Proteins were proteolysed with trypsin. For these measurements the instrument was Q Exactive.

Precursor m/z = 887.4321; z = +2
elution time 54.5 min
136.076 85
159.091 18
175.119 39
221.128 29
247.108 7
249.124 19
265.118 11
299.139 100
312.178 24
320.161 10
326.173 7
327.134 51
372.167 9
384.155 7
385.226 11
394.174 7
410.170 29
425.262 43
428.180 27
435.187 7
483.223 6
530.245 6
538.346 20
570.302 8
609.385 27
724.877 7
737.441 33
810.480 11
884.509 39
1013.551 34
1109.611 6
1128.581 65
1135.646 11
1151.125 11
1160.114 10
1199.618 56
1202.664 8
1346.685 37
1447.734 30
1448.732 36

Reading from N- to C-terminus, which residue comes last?
Arginine [R].

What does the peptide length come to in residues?
14 amino acid residues.

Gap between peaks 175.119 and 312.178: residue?
Difference 137.059, in line with histidine (H) (residue mass 137.059).

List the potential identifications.
YYTFADEFQAILHR - confident, 99%

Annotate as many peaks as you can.
a2	299.139
Y immonium	136.076
y9	1128.581
y10	1199.618
b2	327.134
y3	425.262
y7	884.509
y1	175.119
y11	1346.685
y12 isotope	1448.732
y8	1013.551
y6	737.441
y12	1447.734
b3-H2O	410.170
internal-TF-CO	221.128
b3	428.180
y5	609.385
y2	312.178
y4	538.346
internal-TF	249.124
internal-YT	265.118
internal-TFA	320.161
internal-TFAD	435.187
internal-YT-H2O	247.108
internal-YTFA	483.223

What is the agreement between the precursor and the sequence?
Expected m/z 887.4334; deviation -1.4 ppm.

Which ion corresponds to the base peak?
At m/z 299.139: a2, corresponding to the first 2 residues (YY), charge 1+, minus CO.